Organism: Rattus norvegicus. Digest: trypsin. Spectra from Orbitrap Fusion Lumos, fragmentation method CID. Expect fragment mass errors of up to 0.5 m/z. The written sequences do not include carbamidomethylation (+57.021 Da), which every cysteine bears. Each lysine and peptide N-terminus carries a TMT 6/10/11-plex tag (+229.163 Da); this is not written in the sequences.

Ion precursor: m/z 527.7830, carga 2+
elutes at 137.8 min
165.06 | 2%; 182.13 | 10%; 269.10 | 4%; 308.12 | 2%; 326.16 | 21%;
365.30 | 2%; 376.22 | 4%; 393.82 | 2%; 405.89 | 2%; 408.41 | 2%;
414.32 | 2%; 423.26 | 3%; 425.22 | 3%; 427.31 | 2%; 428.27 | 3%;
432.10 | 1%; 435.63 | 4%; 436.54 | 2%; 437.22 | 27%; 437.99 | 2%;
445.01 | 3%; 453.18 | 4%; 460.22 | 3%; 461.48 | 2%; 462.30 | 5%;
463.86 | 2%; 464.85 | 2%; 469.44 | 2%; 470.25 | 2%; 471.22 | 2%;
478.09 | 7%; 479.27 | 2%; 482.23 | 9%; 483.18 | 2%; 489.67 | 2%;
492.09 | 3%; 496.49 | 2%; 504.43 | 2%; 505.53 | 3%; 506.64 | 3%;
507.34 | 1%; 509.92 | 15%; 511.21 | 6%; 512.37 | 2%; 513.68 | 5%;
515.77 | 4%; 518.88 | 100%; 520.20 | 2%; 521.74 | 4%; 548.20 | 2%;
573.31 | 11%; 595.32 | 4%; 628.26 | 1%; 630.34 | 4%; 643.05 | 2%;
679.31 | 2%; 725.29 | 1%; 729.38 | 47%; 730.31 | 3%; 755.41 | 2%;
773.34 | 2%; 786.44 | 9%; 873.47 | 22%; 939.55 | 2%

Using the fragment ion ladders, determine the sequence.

For precursor m/z 527.7830 and charge 2+: neutral mass 1053.551 Da.

The y series goes from the C-terminus, and its starting value is water plus a proton (19.018):
y1 182.13: +163.11 = Y
y2 269.10: +86.97 = S
y3 326.16: +57.06 = G
y4 425.22: +99.06 = V
y5 482.23: +57.01 = G
y6 595.32: +113.09 = L/I
From the last y ion up to MH+: 459.24 = a gap that could be D + D, or E + T, or M + V, after taking off the terminal +229.16

b-ion series, N-terminus onward, starting at 1.007 (a proton):
b2 460.22: +459.21 = a gap that could be D + D, or E + T, or M + V, after taking off the terminal +229.16
b3 573.31: +113.09 = L/I
b4 630.34: +57.03 = G
b5 729.38: +99.04 = V
b6 786.44: +57.06 = G
b7 873.47: +87.03 = S
Final b -> MH+ less water: 163.08 = Y

That gives <459.21>LGVGSY; these steps do not settle the rest. Leu and Ile weigh the same, so both are written L.

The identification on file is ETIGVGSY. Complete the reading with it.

[TMT6plex]-ET weighs 459.253, for the gap of 459.21.
Total: 1053.555 Da calculated, 1053.551 Da from the precursor.

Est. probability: 0.99
Fragment matches: 182.13 = y1; 269.10 = y2; 308.12 = y3-18; 326.16 = y3; 425.22 = y4; 460.22 = b2; 482.23 = y5; 483.18 = y5 isotope; 518.88 = precursor-18^2; 573.31 = b3; 595.32 = y6; 630.34 = b4; 729.38 = b5; 730.31 = b5 isotope; 786.44 = b6; 873.47 = b7